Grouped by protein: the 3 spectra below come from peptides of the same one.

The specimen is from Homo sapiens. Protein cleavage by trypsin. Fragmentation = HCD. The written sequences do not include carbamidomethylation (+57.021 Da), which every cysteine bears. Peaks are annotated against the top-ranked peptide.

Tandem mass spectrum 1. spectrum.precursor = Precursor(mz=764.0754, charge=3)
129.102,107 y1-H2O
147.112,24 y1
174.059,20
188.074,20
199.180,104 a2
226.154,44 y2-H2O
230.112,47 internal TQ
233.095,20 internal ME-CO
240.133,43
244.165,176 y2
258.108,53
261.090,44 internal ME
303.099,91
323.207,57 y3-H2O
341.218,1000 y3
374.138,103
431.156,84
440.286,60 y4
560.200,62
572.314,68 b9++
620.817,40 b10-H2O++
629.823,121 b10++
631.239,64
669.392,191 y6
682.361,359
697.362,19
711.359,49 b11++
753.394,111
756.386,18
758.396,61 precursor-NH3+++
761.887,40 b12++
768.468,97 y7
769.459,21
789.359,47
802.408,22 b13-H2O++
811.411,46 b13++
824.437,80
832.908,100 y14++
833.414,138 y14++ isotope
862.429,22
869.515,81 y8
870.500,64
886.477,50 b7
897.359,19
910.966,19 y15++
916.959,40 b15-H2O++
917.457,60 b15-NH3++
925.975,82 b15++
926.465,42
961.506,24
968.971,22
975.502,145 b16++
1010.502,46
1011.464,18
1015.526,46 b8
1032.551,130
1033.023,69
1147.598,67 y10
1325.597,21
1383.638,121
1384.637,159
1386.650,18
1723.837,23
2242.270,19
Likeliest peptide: IIKDRMEEKDYTVTQVPPK
Probability: 99%

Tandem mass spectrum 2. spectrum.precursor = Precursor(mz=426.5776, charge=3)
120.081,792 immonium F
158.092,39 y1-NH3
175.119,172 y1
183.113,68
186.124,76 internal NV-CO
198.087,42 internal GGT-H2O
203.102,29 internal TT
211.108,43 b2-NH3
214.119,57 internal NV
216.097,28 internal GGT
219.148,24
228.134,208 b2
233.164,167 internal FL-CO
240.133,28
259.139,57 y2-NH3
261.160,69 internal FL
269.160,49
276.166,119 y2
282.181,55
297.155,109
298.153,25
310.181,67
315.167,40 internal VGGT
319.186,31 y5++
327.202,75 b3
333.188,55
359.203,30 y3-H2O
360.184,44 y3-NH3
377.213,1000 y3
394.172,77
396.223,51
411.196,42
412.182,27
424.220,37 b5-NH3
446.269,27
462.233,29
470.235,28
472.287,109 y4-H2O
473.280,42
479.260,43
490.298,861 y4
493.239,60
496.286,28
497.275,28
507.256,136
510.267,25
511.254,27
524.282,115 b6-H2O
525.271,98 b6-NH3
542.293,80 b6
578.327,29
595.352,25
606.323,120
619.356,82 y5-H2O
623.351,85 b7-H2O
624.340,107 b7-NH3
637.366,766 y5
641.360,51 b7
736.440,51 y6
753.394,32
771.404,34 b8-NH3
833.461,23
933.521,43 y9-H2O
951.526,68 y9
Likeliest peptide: LNVGGTVFLTTR
Probability: 99%

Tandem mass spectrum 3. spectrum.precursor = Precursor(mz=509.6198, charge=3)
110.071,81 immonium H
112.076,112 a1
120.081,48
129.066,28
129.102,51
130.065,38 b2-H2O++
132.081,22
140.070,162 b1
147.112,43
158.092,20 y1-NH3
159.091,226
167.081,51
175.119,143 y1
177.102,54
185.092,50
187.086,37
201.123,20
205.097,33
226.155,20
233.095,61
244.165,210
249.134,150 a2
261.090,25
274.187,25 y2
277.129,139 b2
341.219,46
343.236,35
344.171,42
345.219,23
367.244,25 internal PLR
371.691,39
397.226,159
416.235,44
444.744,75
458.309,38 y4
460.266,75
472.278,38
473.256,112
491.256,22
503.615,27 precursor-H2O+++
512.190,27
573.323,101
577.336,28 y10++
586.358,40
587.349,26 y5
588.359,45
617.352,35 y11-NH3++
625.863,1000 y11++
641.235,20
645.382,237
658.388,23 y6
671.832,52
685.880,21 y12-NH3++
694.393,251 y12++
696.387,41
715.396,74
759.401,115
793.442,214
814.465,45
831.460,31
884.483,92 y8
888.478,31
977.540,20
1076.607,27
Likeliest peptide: (+42.01)-PHPLRPEAELAVR
Probability: 99%
Probably mixed in: AGGWGKWVR/2 at m/z 508.77, with b2 129.066, y3 460.266, y4 588.359, y5 645.382, y6 831.460, y7 888.478

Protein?
BTB/POZ domain-containing protein KCTD17 (KCTD17, Q8N5Z5).

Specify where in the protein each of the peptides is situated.
LNVGGTVFLTTR (28-39), IIKDRMEEKDYTVTQVPPK (116-134), PHPLRPEAELAVR (265-277).

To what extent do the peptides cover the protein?
14% of the protein: 44 of 314 residues.